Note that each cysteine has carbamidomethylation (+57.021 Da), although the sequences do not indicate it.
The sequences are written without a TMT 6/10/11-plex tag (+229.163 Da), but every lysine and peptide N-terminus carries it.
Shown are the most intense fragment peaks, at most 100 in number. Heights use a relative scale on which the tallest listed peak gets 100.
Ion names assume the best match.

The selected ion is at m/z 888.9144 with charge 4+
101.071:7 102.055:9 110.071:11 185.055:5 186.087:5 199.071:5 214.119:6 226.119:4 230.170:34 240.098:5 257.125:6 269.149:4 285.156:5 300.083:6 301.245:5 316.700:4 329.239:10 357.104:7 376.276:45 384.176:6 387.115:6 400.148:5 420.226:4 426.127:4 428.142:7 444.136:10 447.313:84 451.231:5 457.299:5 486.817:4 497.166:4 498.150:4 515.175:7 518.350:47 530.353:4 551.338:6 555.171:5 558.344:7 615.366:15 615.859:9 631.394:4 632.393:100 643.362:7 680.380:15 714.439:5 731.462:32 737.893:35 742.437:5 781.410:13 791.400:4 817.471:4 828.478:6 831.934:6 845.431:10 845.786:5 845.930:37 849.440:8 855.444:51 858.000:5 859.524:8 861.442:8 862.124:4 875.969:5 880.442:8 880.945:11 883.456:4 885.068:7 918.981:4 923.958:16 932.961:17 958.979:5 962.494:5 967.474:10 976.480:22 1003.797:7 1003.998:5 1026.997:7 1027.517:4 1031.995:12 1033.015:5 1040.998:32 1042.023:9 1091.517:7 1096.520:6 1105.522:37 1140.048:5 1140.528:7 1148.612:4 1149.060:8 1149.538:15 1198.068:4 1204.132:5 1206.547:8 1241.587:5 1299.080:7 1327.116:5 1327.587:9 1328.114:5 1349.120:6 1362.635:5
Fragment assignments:
- y1, 376.276
- y2, 447.313
- y3, 518.350
- y4, 632.393
- y4^2, 316.700
- y5, 731.462
- y7, 859.524
- b1, 329.239
- b2, 457.299
- b3, 558.344
- b4, 615.366
- b5^2, 486.817
- b6^2, 551.338
- b7^2, 615.859
- b8^2, 680.380
- b9^2, 737.893
- b10^2, 781.410
- b11^2, 845.930
- b13^2, 932.961
- b14^2, 976.480
- b15^2, 1040.998
- b16^2, 1105.522
- b18^2, 1206.547
- y5-NH3, 714.439
- b12-H2O^2, 880.442
- b13-H2O^2, 923.958
- b14-H2O^2, 967.474
- b15-H2O^2, 1031.995
- b16-H2O^2, 1096.520
- b17-NH3^2, 1140.528
- a1, 301.245
- a3, 530.353
- internal-NA, 186.087
- internal-VN, 214.119
- internal-NAA, 257.125
- internal-AVN, 285.156
- immonium Q, 101.071
- immonium E, 102.055
- intact tag, 230.170
- b12-H2O^2 isotope, 880.945
Peptide: VQTGKEEEDSESSSEESDS(+79.97)DGAVNAAK
Match confidence: 0.40
Runners-up: VQTGKEEEDSES(+79.97)SSEESDSDGAVNAAK [0.35]; VQTGKEEEDSESSSEES(+79.97)DSDGAVNAAK [0.15]; VQTGKEEEDSESS(+79.97)SEESDSDGAVNAAK [0.05]
The doubt is over which residue is modified.
Measured neutral mass: 3551.628 Da

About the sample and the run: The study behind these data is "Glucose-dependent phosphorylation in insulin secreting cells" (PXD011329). Biological source: Rattus norvegicus. The protease here was trypsin. Mass spectrometer used: LTQ Orbitrap Elite.